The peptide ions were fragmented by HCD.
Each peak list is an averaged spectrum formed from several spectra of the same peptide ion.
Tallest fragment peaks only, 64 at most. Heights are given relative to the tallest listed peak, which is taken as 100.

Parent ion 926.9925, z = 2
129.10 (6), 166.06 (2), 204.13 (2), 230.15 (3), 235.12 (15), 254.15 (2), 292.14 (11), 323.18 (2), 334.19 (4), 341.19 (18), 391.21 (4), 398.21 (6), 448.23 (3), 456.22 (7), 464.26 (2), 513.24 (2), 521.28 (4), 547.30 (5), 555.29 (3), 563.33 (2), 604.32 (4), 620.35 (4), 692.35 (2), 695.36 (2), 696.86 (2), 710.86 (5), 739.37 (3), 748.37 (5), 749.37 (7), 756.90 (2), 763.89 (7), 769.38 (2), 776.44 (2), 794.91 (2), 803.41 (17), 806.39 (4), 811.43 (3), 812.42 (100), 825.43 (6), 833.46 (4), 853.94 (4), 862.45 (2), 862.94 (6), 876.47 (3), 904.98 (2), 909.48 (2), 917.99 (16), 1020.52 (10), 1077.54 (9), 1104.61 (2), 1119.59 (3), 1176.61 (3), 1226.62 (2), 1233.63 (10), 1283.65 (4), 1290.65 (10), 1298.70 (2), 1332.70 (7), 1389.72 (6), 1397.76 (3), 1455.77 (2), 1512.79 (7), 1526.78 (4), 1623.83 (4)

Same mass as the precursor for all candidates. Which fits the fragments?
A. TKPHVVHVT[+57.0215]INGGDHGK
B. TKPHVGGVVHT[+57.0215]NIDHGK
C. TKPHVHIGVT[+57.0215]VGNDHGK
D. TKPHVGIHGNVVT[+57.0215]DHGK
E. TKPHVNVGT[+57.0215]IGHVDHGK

E
The b and y ions that match come to 20 for A, 24 for B, 19 for C, 22 for D and 30 for E.

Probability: 99%
Matched peaks: 129.10 = y(1)-H2O | 204.13 = y(2) | 230.15 = b(2) | 235.12 = int. PH | 323.18 = y(3)-H2O | 334.19 = int. PHV | 341.19 = y(3) | 448.23 = int. PHVN | 456.22 = y(4) | 464.26 = b(4) | 547.30 = int. PHVNV | 555.29 = y(5) | 563.33 = b(5) | 604.32 = int. PHVNVG | 692.35 = y(6) | 695.36 = y(13)++ | 749.37 = y(7) | 756.90 = b(14)++ | 763.89 = y(14)++ | 776.44 = b(7) | 803.41 = y(15)-H2O++ | 812.42 = y(15)++ | 825.43 = b(15)++ | 833.46 = b(8) | 853.94 = b(16)++ | 862.45 = y(8) | 876.47 = y(16)++ | 917.99 = precursor-H2O++ | 1020.52 = y(9) | 1077.54 = y(10) | 1104.61 = b(10) | 1176.61 = y(11) | 1290.65 = y(12) | 1298.70 = b(12) | 1389.72 = y(13) | 1397.76 = b(13) | 1512.79 = b(14) | 1526.78 = y(14) | 1623.83 = y(15)